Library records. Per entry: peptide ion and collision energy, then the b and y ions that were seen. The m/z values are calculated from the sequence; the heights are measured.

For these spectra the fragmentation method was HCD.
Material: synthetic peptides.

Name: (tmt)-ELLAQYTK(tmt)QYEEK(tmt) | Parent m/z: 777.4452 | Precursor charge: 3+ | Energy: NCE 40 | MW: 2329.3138
# m/z (Th) | abundance | annotation
1546.8517 | 4.0 | y8
1383.7885 | 6.0 | y7
1282.7407 | 5.0 | y6
1048.5876 | 11.0 | b7
986.5614 | 6.0 | y12(2+)
978.0300 | 6.0 | b12(2+)
947.5400 | 16.0 | b6
930.0194 | 10.0 | y11(2+)
925.4828 | 19.0 | y5
913.5087 | 10.0 | b11(2+)
873.4774 | 16.0 | y10(2+)
848.9874 | 6.0 | b10(2+)
837.9588 | 4.0 | y9(2+)
797.4243 | 33.0 | y4
784.4766 | 35.0 | b5
773.9295 | 5.0 | y8(2+)
767.4557 | 12.0 | b9(2+)
703.4264 | 14.0 | b8(2+)
692.3978 | 8.0 | y7(2+)
656.4180 | 42.0 | b4
641.8740 | 10.0 | y6(2+)
634.3609 | 23.0 | y3
585.3809 | 65.0 | b3
505.3183 | 31.0 | y2
472.2969 | 79.0 | b2
376.2757 | 74.0 | y1
359.2128 | 100.0 | b1

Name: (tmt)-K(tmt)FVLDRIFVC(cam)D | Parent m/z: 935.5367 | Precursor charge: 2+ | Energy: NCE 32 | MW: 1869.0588
# m/z (Th) | abundance | annotation
1283.6453 | 22.0 | y10
1136.5769 | 7.0 | y9
1061.6759 | 62.0 | b5
1037.5084 | 6.0 | y8
946.6490 | 6.0 | b4
924.4244 | 6.0 | y7
869.0179 | 42.0 | b10(2+)
833.5649 | 11.0 | b3
809.3975 | 100.0 | y6
789.0026 | 40.0 | b9(2+)
739.4684 | 38.0 | b8(2+)
734.4965 | 13.0 | b2
665.9342 | 12.0 | b7(2+)
609.3922 | 28.0 | b6(2+)
587.4281 | 26.0 | b1
531.3416 | 15.0 | b5(2+)
294.0754 | 23.0 | y2

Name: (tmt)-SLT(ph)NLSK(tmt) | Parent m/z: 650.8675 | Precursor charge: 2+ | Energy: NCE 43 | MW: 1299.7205
# m/z (Th) | abundance | annotation
690.4348 | 22.0 | y4
576.3918 | 27.0 | y3
463.3078 | 66.0 | y2
430.2863 | 31.0 | b2
376.2757 | 60.0 | y1
317.2022 | 100.0 | b1

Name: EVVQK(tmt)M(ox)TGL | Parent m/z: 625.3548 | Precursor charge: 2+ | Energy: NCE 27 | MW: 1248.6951
# m/z (Th) | abundance | annotation
1021.5913 | 29.0 | y7
922.5229 | 62.0 | y6
813.5032 | 37.0 | b5
794.4644 | 68.0 | y5
559.8075 | 20.0 | b8(2+)
531.2968 | 33.0 | b7(2+)
511.2993 | 100.0 | y7(2+)
480.7729 | 20.0 | b6(2+)
461.7651 | 42.0 | y6(2+)
456.2453 | 12.0 | b4
437.2065 | 27.0 | y4
407.2552 | 10.0 | b5(2+)
328.1867 | 29.0 | b3
290.1711 | 35.0 | y3
229.1183 | 63.0 | b2
189.1234 | 9.0 | y2
132.1019 | 6.0 | y1

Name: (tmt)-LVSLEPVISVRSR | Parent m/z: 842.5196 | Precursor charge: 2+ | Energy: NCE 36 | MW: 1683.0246
# m/z (Th) | abundance | annotation
1341.7849 | 22.0 | y12
1242.7164 | 28.0 | y11
1167.7186 | 4.0 | b9
1155.6844 | 8.0 | y10
1080.6866 | 10.0 | b8
1042.6003 | 15.0 | y9
967.6025 | 16.0 | b7
913.5578 | 60.0 | y8
868.5341 | 7.0 | b6
771.4814 | 80.0 | b5
755.4637 | 12.0 | b12(2+)
711.9477 | 13.0 | b11(2+)
642.4388 | 25.0 | b4
621.8619 | 3.0 | y11(2+)
604.3525 | 5.0 | y5
529.3547 | 37.0 | b3
517.3205 | 4.0 | y4
457.2825 | 5.0 | y8(2+)
442.3227 | 51.0 | b2
418.2521 | 3.0 | y3
343.2543 | 100.0 | b1
262.1510 | 9.0 | y2
175.1190 | 83.0 | y1

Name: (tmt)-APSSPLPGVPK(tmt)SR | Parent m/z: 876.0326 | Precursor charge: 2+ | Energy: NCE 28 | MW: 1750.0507
# m/z (Th) | abundance | annotation
1576.9463 | 8.0 | b12
1450.8579 | 100.0 | y12
1353.8052 | 9.0 | y11
1266.7732 | 11.0 | y10
1179.7411 | 45.0 | y9
1082.6884 | 3.0 | y8
1035.6036 | 11.0 | b9
969.6043 | 55.0 | y7
936.5352 | 6.0 | b8
872.5515 | 4.0 | y6
788.9768 | 3.0 | b12(2+)
782.4610 | 21.0 | b6
745.4608 | 2.0 | b11(2+)
725.9326 | 54.0 | y12(2+)
716.4617 | 22.0 | y4
677.4062 | 2.0 | y11(2+)
669.3769 | 2.0 | b5
633.8902 | 4.0 | y10(2+)
590.3742 | 7.0 | y9(2+)
572.3242 | 25.0 | b4
485.2921 | 18.0 | b3
398.2601 | 4.0 | b2
301.2073 | 99.0 | b1
262.1510 | 2.0 | y2
175.1190 | 21.0 | y1

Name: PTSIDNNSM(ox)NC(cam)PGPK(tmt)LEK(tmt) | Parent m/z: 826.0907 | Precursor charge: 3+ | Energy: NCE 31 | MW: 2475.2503
# m/z (Th) | abundance | annotation
1226.7872 | 12.0 | y7
1190.1061 | 5.0 | y17(2+)
1139.5823 | 17.0 | y16(2+)
1096.0662 | 9.0 | y15(2+)
1072.7130 | 3.0 | y5
1039.5242 | 33.0 | y14(2+)
982.0107 | 20.0 | y13(2+)
924.9893 | 13.0 | y12(2+)
867.9678 | 21.0 | y11(2+)
824.4518 | 12.0 | y10(2+)
750.9341 | 19.0 | y9(2+)
693.9126 | 25.0 | y8(2+)
628.2937 | 4.0 | b6
618.4024 | 5.0 | y3
613.8973 | 100.0 | y7(2+)
565.3709 | 13.0 | y6(2+)
536.8602 | 24.0 | y5(2+)
514.2507 | 16.0 | b5
505.3183 | 6.0 | y2
376.2757 | 14.0 | y1
286.1397 | 14.0 | b3
199.1077 | 10.0 | b2

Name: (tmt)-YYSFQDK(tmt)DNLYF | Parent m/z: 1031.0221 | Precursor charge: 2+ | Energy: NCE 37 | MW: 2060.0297
# m/z (Th) | abundance | annotation
1668.8107 | 12.0 | y11
1505.7474 | 16.0 | y10
1143.5884 | 15.0 | y7
1033.4828 | 92.0 | b6
1028.5614 | 43.0 | y6
948.4826 | 14.0 | b11(2+)
918.4559 | 35.0 | b5
866.9510 | 43.0 | b10(2+)
810.4089 | 98.0 | b9(2+)
790.3973 | 28.0 | b4
753.3875 | 93.0 | b8(2+)
695.8740 | 11.0 | b7(2+)
643.3289 | 62.0 | b3
556.2969 | 62.0 | b2
393.2336 | 100.0 | b1

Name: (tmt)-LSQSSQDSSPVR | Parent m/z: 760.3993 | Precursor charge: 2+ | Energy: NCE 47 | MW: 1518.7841
# m/z (Th) | abundance | annotation
975.4944 | 26.0 | b7
875.4218 | 7.0 | y8
732.4089 | 18.0 | b5
645.3769 | 30.0 | b4
545.3042 | 100.0 | y5
458.2722 | 15.0 | y4
430.2863 | 36.0 | b2
371.2401 | 26.0 | y3
175.1190 | 88.0 | y1